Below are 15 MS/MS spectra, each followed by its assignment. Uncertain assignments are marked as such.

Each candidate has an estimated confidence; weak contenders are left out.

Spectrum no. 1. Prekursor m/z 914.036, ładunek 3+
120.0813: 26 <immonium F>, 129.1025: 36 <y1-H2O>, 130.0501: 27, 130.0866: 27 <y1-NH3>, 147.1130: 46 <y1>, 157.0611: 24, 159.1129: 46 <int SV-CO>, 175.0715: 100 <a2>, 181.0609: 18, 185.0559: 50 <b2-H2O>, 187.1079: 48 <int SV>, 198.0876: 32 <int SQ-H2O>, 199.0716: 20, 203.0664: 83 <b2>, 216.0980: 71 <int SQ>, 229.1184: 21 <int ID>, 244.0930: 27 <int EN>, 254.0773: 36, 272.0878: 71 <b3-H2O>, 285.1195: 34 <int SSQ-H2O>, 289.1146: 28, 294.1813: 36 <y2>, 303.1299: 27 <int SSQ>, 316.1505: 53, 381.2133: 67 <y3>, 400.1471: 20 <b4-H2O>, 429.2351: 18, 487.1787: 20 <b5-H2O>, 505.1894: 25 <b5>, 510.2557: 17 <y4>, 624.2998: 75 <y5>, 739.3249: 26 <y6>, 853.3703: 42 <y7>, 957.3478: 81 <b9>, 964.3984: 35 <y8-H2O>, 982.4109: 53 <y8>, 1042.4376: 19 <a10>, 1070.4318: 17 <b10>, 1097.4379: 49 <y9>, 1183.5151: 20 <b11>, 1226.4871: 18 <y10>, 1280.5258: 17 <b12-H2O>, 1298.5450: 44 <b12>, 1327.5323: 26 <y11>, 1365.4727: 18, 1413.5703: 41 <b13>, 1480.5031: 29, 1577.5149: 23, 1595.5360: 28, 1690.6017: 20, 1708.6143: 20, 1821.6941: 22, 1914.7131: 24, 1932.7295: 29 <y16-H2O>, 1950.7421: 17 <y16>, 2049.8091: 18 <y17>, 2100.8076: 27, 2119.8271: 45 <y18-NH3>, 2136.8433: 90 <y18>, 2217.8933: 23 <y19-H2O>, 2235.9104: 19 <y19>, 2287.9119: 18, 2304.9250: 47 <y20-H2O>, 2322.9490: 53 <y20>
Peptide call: DSSQSVSVEIIDDTEDENDNESFK + a calcium ion in place of two protons (+37.947 Da) (site open) - very likely

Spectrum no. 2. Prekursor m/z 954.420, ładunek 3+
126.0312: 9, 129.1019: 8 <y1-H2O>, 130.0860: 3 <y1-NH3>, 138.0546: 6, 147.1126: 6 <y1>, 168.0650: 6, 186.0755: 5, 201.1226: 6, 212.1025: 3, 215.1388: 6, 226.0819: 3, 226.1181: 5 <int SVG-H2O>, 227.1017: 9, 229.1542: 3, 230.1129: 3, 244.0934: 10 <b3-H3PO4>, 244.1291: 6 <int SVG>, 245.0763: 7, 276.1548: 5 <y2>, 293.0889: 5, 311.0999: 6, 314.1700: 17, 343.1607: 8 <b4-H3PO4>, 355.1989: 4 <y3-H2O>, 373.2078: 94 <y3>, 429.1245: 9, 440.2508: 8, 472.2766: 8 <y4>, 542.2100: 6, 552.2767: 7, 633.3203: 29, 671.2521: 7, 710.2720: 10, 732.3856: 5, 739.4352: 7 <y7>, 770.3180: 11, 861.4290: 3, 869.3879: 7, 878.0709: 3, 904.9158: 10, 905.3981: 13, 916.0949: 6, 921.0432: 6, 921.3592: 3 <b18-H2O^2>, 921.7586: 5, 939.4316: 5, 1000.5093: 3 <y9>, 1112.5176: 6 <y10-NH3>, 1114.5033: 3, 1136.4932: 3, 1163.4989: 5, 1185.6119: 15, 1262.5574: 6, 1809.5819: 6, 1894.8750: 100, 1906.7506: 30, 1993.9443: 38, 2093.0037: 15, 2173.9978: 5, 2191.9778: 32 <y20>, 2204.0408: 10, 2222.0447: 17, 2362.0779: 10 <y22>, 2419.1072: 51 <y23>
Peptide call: S(+79.97)SSVGGLSTMAKDENDAEM(+15.99)NGPLVPEK isolated at M+2 - toss-up / SS(+79.97)SVGGLSTMAKDENDAEM(+15.99)NGPLVPEK isolated at M+2 - long shot / SSS(+79.97)VGGLSTMAKDENDAEM(+15.99)NGPLVPEK isolated at M+2 - long shot

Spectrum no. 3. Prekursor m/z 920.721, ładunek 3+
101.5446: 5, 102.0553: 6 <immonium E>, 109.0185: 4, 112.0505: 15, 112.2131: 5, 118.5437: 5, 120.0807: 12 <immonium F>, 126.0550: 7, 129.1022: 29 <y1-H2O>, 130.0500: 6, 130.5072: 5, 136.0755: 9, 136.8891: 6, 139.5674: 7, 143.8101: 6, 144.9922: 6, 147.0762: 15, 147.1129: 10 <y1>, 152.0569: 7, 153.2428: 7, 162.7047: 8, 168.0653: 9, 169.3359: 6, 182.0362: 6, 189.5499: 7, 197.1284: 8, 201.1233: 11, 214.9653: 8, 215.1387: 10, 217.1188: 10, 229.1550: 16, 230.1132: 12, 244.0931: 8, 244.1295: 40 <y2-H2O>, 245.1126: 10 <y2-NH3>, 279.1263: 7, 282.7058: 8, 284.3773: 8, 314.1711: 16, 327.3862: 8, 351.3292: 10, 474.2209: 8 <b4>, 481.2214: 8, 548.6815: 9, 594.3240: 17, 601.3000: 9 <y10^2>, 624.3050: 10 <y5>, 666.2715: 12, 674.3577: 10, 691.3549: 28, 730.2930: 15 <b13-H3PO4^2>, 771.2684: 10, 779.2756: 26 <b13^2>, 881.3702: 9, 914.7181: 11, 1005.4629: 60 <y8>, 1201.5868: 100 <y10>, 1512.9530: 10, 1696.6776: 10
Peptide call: KTEDGKNS(+79.97)DDEEEPVSFFTFNDK isolated at M+2 - toss-up

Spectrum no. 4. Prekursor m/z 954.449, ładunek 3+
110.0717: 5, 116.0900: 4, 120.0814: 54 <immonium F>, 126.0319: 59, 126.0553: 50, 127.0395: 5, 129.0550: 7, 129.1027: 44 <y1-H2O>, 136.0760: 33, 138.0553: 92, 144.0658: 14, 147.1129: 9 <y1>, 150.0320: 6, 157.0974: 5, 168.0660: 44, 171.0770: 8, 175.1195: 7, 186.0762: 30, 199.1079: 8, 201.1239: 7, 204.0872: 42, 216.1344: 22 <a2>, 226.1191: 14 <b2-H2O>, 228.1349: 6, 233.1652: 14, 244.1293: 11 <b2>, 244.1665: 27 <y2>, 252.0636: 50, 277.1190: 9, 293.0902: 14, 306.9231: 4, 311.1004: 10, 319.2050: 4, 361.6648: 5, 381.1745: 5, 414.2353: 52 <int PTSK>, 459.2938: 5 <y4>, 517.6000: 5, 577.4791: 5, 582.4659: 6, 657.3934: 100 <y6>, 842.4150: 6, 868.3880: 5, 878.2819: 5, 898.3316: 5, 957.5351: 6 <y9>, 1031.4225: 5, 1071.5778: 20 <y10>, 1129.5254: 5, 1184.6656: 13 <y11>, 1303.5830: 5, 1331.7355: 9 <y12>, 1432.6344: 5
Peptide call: KDS(+79.97)KDDDQQLFEFLNSNVPTSKPK isolated at M+1 - long shot / KDS(+79.97)KDDDQQ(+0.98)LFEFLNSNVPTSKPK - long shot / KDS(+79.97)KDDDQ(+0.98)QLFEFLNSNVPTSKPK - long shot

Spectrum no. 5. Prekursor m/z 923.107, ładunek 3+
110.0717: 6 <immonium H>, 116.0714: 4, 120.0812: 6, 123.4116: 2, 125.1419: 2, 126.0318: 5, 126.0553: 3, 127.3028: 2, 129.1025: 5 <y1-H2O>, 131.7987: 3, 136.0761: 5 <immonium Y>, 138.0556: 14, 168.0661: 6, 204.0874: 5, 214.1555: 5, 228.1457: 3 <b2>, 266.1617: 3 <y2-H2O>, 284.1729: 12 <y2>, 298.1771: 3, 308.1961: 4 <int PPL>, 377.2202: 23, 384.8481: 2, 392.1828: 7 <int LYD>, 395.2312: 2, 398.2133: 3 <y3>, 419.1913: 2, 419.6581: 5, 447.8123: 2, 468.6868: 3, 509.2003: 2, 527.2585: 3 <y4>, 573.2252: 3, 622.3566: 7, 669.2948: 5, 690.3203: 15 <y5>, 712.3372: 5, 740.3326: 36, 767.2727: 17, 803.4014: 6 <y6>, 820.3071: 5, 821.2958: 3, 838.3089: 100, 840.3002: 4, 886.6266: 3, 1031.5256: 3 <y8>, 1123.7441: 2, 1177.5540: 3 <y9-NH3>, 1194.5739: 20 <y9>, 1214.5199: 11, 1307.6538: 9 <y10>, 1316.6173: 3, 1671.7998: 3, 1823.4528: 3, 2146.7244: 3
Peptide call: RASEEDAPPLS(+79.97)VQLYDLLYENHK - toss-up / RAS(+79.97)EEDAPPLSVQLYDLLYENHK - long shot

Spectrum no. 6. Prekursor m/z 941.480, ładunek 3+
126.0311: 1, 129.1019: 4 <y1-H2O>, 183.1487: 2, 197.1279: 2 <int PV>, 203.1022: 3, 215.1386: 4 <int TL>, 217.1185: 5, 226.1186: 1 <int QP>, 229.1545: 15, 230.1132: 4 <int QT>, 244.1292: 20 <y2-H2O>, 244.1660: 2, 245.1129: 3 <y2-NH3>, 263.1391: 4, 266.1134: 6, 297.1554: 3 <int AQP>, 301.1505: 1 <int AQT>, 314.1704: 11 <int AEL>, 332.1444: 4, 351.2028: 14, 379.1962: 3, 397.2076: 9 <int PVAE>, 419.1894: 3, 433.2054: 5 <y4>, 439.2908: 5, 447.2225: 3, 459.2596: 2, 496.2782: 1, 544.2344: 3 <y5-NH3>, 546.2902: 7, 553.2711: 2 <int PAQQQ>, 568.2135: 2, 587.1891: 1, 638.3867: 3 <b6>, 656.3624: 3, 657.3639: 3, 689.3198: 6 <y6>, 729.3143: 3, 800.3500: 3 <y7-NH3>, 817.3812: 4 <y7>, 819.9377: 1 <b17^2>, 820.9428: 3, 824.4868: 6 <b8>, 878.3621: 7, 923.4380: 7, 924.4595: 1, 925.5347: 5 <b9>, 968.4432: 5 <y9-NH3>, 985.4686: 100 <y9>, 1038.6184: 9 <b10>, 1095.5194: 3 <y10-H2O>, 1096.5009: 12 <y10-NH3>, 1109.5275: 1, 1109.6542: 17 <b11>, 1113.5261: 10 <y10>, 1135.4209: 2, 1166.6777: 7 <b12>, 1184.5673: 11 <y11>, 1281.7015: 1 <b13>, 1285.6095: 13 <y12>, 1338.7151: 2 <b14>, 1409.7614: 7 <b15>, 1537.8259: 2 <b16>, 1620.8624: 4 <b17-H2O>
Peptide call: KPVAELSVTLAGN(+0.98)GAQTAQPAQQQGNDK - near certain
Modified residues: deamidation on N13 | Order taken from the database: K1-L6, S7-V8, P20-A21, G25-K28

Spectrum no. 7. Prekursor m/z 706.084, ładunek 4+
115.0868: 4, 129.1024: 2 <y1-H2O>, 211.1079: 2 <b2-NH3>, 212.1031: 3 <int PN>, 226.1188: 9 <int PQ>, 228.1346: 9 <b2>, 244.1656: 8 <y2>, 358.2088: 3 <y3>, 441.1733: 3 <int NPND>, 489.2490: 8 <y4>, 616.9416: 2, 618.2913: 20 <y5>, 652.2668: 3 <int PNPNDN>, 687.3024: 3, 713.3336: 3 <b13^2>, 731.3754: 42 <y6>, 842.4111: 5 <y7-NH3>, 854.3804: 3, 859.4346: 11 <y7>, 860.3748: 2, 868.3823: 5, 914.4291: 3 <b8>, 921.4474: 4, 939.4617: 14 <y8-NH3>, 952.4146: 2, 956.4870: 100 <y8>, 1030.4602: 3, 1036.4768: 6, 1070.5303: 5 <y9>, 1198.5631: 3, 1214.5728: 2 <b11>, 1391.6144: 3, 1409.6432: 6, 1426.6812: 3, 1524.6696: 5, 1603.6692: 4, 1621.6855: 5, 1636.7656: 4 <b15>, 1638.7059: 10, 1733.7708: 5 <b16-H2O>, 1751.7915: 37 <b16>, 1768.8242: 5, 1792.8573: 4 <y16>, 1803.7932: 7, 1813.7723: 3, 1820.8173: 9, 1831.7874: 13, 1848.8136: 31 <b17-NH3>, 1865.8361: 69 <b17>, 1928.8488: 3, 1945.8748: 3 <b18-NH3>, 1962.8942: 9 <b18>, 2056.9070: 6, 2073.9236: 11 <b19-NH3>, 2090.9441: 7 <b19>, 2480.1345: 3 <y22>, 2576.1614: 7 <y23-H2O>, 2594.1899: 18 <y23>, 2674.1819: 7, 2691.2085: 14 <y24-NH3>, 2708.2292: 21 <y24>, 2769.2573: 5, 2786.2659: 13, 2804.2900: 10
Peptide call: INNTDKNNN(+0.98)GKPNPNDNPQLEMNPK - very likely
Modified residues: deamidation on N9 | Order taken from the database: T4-N8, G10-K11, P12-N13, P14-N15, P24-K25

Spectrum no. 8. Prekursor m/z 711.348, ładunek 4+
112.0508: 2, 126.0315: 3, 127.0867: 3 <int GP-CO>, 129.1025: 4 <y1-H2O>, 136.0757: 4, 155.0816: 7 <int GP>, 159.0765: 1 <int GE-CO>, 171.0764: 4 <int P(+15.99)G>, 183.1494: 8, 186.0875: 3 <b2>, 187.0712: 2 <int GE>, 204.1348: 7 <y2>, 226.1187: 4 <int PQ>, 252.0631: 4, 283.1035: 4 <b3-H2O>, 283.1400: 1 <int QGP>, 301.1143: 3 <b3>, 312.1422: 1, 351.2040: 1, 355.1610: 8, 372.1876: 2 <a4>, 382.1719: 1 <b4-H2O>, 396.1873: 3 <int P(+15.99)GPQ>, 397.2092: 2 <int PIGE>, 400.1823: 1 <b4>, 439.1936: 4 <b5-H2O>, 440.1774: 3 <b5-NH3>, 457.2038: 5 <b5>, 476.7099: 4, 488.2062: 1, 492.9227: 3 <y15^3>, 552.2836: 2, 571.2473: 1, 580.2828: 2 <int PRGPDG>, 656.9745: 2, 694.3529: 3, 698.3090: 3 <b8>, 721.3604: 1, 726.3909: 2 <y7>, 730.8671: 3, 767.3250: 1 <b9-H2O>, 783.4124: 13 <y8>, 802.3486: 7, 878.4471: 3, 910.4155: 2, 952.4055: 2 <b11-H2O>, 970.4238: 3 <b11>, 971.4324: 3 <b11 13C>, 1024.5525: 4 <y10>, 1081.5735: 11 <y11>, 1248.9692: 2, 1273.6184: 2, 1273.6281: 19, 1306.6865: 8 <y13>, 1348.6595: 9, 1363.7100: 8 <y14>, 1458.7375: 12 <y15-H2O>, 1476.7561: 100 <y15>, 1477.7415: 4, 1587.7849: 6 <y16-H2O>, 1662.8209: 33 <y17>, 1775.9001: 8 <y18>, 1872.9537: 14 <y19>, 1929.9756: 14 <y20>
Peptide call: QGDVGPSGSQGPIGEP(+15.99)GPQGP(+15.99)KGPRGPDGK - likely

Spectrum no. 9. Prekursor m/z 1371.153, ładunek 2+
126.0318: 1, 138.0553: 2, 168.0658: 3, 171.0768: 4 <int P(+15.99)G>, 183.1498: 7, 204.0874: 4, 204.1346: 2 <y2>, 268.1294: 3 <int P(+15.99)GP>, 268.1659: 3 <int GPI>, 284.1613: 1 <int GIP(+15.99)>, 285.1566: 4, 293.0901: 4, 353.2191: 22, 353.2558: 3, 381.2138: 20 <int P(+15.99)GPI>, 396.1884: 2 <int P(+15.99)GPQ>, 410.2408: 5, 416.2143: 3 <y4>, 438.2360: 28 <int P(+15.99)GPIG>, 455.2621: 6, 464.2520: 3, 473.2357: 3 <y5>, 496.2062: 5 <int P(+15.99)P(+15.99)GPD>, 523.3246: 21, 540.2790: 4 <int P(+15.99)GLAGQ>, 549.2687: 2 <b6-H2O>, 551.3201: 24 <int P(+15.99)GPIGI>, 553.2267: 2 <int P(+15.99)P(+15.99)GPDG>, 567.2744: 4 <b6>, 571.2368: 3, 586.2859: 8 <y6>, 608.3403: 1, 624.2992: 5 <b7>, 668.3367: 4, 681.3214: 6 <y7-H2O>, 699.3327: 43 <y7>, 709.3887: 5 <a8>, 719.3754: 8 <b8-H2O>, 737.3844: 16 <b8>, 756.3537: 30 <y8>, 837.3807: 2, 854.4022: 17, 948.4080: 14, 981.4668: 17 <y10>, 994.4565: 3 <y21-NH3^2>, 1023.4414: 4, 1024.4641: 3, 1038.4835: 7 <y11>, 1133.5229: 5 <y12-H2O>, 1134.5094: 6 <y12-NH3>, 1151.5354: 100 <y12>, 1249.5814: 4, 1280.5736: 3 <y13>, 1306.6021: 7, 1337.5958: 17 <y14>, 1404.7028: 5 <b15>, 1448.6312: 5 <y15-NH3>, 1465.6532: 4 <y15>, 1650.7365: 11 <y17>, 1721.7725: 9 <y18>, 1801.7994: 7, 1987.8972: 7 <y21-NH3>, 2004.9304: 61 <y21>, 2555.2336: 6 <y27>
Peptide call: GEP(+15.99)GPIGIP(+15.99)GLAGQQGEP(+15.99)GPQGP(+15.99)P(+15.99)GPDGK - likely

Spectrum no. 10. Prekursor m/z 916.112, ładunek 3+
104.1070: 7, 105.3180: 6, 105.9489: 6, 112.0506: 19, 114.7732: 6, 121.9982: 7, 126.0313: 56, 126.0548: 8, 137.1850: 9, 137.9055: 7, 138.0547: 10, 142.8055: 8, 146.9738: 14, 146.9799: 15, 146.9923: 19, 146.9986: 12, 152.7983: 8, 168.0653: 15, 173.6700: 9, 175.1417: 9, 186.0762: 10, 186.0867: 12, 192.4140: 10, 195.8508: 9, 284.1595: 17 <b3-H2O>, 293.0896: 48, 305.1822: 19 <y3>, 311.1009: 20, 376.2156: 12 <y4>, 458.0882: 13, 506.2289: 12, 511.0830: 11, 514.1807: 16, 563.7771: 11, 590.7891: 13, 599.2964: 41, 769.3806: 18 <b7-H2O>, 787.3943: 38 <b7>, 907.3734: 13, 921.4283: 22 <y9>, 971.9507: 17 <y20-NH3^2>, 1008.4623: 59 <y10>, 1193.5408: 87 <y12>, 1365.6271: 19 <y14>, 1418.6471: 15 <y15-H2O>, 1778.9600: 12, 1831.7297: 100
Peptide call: TTVQTQQPQNALATAGQSNNN(+0.98)TTATGK - long shot / TTVQTQQPQNALATAGQSNN(+0.98)NTTATGK - long shot / TTVQTQQPQNALATAGQSN(+0.98)NNTTATGK - long shot

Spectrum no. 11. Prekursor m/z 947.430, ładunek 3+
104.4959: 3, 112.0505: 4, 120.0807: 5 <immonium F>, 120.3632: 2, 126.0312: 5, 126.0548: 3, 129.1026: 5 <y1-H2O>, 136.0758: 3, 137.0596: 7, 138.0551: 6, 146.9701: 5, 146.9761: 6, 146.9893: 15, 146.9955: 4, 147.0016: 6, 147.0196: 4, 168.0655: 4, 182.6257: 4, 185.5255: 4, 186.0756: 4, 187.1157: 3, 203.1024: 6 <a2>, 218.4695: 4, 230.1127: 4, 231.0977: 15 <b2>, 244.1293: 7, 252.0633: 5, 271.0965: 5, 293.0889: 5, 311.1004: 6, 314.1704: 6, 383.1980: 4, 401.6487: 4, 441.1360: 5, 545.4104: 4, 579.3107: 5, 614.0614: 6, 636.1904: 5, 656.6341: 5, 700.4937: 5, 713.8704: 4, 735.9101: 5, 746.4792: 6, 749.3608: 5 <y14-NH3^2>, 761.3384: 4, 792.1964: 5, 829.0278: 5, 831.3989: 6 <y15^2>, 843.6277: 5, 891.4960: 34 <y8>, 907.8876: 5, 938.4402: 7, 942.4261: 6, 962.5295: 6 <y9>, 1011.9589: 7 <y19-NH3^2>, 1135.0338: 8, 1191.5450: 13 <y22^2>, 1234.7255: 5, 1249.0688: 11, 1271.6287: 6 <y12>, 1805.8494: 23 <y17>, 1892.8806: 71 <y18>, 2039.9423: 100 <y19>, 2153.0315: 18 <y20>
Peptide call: TENNNDLFSGSFENN(+0.98)GHAPTFTLNAK - very likely
Modified residues: deamidation on N15 | Order taken from the database: T1-E2, N5-D6, G10-S11, F12-N14, N15-H17, P19-K26

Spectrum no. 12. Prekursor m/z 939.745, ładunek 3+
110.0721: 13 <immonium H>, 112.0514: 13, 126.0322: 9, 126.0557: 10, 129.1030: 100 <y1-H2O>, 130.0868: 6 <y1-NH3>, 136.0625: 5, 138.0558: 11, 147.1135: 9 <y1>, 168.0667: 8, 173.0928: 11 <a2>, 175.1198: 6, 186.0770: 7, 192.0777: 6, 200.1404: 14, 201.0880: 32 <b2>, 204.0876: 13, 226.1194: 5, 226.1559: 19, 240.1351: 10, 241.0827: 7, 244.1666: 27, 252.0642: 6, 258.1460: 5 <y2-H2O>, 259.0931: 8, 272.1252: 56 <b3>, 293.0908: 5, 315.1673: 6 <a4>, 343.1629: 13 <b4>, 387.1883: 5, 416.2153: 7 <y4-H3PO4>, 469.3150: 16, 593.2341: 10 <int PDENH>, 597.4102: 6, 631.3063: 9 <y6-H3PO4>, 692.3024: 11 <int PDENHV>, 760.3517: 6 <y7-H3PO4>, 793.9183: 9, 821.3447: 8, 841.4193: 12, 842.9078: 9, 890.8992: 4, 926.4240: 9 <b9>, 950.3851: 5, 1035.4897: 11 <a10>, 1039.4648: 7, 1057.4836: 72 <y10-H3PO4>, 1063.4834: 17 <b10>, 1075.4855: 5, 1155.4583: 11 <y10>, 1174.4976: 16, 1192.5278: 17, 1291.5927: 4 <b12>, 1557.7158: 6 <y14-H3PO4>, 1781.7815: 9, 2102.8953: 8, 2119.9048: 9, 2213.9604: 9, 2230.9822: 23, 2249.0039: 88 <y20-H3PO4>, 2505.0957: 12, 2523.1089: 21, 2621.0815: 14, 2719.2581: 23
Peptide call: AEAAKPDENHVEENKPAEESQS(+79.97)AEK - likely / AEAAKPDENHVEENKPAEES(+79.97)QSAEK - long shot

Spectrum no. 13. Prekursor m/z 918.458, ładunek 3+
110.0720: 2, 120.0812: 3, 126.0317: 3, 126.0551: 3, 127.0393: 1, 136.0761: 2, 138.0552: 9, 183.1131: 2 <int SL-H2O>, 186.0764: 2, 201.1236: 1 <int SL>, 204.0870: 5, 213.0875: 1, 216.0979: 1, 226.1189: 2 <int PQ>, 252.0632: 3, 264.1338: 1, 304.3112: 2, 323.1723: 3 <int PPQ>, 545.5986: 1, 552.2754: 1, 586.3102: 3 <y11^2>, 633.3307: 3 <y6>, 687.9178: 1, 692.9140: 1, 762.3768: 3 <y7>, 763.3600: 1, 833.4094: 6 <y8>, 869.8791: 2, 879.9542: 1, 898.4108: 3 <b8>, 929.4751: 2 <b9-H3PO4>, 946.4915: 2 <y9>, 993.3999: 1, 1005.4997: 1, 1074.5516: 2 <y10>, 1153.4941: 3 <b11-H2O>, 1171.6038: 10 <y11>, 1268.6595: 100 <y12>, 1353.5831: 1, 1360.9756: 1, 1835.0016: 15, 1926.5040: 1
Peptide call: LPTS(+79.97)PPPQEGSLSLPPQLAESAVNSR isolated at M+1 - likely / LPT(+79.97)SPPPQEGSLSLPPQLAESAVNSR isolated at M+1 - long shot

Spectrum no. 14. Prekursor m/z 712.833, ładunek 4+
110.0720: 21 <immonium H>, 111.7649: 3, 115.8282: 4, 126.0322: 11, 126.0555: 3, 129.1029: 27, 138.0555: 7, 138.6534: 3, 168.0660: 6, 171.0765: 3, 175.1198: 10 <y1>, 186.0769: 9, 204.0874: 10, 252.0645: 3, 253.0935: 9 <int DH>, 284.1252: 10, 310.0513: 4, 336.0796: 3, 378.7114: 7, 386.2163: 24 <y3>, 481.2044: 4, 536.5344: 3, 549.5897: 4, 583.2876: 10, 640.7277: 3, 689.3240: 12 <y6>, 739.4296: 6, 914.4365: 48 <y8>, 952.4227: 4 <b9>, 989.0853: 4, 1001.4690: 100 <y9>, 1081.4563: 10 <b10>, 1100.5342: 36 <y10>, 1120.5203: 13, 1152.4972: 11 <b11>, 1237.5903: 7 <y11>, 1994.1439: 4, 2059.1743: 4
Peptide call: VDHKGENN(+0.98)GEAIGSTTHVSPQSSEPNR - likely / VDHKGEN(+0.98)NGEAIGSTTHVSPQSSEPNR - long shot

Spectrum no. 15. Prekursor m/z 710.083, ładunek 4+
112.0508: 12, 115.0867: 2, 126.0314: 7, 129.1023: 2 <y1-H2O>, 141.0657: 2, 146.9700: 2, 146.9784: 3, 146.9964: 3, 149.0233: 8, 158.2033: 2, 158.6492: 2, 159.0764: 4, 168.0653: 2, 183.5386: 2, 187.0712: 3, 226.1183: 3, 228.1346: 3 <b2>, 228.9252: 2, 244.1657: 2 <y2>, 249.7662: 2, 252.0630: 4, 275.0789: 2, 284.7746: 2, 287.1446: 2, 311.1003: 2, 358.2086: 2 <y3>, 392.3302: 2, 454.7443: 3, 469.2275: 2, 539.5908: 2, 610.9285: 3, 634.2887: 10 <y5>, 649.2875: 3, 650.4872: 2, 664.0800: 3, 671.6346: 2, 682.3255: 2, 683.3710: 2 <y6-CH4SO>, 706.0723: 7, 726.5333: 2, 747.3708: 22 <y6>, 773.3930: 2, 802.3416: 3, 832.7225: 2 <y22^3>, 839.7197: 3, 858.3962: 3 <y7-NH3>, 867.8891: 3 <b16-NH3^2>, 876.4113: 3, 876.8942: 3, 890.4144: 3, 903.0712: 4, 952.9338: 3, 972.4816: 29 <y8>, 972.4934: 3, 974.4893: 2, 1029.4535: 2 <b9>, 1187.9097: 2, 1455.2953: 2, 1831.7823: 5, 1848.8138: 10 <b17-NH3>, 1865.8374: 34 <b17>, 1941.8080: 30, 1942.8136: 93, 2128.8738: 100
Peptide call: INNTDKNNN(+0.98)GKPNPNDNPQLEM(+15.99)NPK - toss-up / INNTDKN(+0.98)NNGKPNPNDNPQLEM(+15.99)NPK - long shot / INN(+0.98)TDKNNNGKPNPNDNPQLEM(+15.99)NPK - long shot / INNTDKNN(+0.98)NGKPNPNDNPQLEM(+15.99)NPK - long shot

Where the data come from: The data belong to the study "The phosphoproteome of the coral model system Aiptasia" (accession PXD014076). The origin of the sample is Exaiptasia diaphana. Digested with trypsin. Fragment peaks have been charge-reduced to 1+ wherever their charge could be determined.